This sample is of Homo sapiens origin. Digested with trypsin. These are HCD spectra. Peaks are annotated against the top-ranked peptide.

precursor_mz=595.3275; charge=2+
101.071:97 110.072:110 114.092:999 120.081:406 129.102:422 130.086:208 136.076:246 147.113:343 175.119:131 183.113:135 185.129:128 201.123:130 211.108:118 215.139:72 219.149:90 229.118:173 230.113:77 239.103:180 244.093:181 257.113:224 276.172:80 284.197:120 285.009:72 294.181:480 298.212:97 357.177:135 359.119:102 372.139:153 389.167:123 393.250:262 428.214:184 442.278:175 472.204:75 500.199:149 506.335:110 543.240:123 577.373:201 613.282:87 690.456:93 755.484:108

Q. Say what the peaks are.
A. 101.071: Imm-Q, 114.092: a1, 120.081: Imm-F, 129.102: y1-H2O, 130.086: y1-NH3, 147.113: y1, 185.129: IA internal, 229.118: a2, 239.103: b2-H2O, 244.093: DQ internal, 257.113: b2, 276.172: y2-H2O, 284.197: AIV internal, 294.181: y2, 298.212: IAI internal, 357.177: DQI internal, 359.119: DDQ internal, 372.139: b3, 393.250: y3, 428.214: DQIA internal, 472.204: a4, 500.199: b4, 506.335: y4, 577.373: y5, 613.282: b5, 690.456: y6

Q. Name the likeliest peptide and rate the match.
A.
1. (+42.01)-VDDQIAIVFK (99%)

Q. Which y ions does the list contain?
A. y1, y2, y3, y4, y5 and y6.

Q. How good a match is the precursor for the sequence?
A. m/z (calc) = 595.3268; error = +1.2 ppm.

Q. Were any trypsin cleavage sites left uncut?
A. The peptide contains none.